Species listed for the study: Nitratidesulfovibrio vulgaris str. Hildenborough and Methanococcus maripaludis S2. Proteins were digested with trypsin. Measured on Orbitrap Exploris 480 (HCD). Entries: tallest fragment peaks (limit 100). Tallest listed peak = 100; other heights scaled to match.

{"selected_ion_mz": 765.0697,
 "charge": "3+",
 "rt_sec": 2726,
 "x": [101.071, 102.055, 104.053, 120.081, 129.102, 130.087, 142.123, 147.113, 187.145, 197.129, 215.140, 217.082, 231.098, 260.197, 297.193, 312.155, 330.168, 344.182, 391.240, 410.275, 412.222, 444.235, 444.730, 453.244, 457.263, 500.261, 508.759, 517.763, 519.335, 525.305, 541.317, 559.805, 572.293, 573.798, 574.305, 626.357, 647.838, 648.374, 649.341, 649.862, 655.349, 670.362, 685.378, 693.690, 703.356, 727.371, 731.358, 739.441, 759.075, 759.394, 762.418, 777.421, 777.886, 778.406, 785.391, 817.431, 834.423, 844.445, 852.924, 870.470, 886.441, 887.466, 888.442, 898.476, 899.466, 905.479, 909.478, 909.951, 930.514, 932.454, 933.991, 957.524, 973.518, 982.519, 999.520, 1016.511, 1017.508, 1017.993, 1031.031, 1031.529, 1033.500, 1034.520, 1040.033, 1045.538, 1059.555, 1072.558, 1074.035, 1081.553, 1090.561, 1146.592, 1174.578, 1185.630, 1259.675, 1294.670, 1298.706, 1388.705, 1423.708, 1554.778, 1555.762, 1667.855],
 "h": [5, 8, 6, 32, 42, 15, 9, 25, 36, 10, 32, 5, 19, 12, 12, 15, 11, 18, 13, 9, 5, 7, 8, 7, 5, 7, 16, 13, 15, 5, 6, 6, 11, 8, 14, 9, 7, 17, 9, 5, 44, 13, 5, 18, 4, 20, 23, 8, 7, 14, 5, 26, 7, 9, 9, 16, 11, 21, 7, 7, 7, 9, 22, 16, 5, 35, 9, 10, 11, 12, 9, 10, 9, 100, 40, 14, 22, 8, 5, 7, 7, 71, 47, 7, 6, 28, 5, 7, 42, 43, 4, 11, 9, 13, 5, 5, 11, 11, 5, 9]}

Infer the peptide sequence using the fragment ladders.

The precursor m/z of 765.0697 at charge 3+ translates to a neutral mass of 2292.187 Da.

From a start of water plus a proton (19.018), the y ions read from the C-terminal end:
y1 147.113: +128.095 = K
y2 260.197: +113.084 = L/I
y3 391.240: +131.043 = M
y4 519.335: +128.095 = K
y5 648.374: +129.039 = E
y6 777.421: +129.047 = E
y7 905.479: +128.058 = Q
y8 1034.520: +129.041 = E
y10 1294.670: +260.150 = tentatively F + L/I, order unknown
y11 1423.708: +129.038 = E
From the last y ion up to MH+: 869.49 = an unassigned stretch

b-ion ladder, read starting at the N-terminus, from a single proton (1.007):
b2 215.140: +214.133 = tentatively L/I + T, order unknown
b3 330.168: +115.028 = D
b? 626.357: +296.189 = an unassigned stretch
b? 739.441: +113.084 = L/I
b? 870.470: +131.029 = M
b? 999.520: +129.050 = E
b? 1146.592: +147.072 = F
b? 1259.675: +113.083 = L/I
b? 1388.705: +129.030 = E

Together the steps give <gap 214.133>D<gap 296.189>LMEFLEQEEKMLK, with each open stretch written as its mass. Leu and Ile weigh the same, so both are written L.

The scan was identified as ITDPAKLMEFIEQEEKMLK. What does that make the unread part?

214.133 = IT (calculated 214.132)
296.189 = PAK (calculated 296.185)
Total: 2292.175 Da calculated, 2292.187 Da from the precursor.

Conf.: 0.99
What each peak is: 147.113 is y1 | 260.197 is y2 | 391.240 is y3 | 519.335 is y4 | 648.374 is y5 | 777.421 is y6 | 905.479 is y7 | 453.244 is y7 2+ | 1034.520 is y8 | 517.763 is y8 2+ | 574.305 is y9 2+ | 1294.670 is y10 | 647.838 is y10 2+ | 1423.708 is y11 | 1554.778 is y12 | 777.886 is y12 2+ | 1667.855 is y13 | 834.423 is y13 2+ | 898.476 is y14 2+ | 933.991 is y15 2+ | 982.519 is y16 2+ | 655.349 is y16 3+ | 1040.033 is y17 2+ | 693.690 is y17 3+ | 1090.561 is y18 2+ | 727.371 is y18 3+ | 215.140 is b2 | 330.168 is b3 | 626.357 is b6 | 739.441 is b7 | 870.470 is b8 | 999.520 is b9 | 500.261 is b9 2+ | 1146.592 is b10 | 573.798 is b10 2+ | 1259.675 is b11 | 1388.705 is b12 | 1017.508 is b17 2+ | 1074.035 is b18 2+ | 129.102 is y1-H2O | 130.087 is y1-NH3 | 887.466 is y7-H2O | 888.442 is y7-NH3 | 444.235 is y7-H2O 2+ | 444.730 is y7-NH3 2+ | 1016.511 is y8-H2O | 508.759 is y8-H2O 2+ | 703.356 is y11-H2O 2+ | 973.518 is y16-H2O 2+ | 1031.031 is y17-H2O 2+ | 1031.529 is y17-NH3 2+ | 1081.553 is y18-H2O 2+ | 197.129 is b2-H2O | 312.155 is b3-H2O | 187.145 is a2 | 759.075 is parent-H2O 3+ | 759.394 is parent-NH3 3+ | 217.082 is int. TD | 297.193 is int. PAK | 410.275 is int. PAKL | 412.222 is int. DPAK | 541.317 is int. PAKLM | 670.362 is int. PAKLME | 101.071 is Imm-Q | 102.055 is Imm-E | 104.053 is Imm-M | 120.081 is Imm-F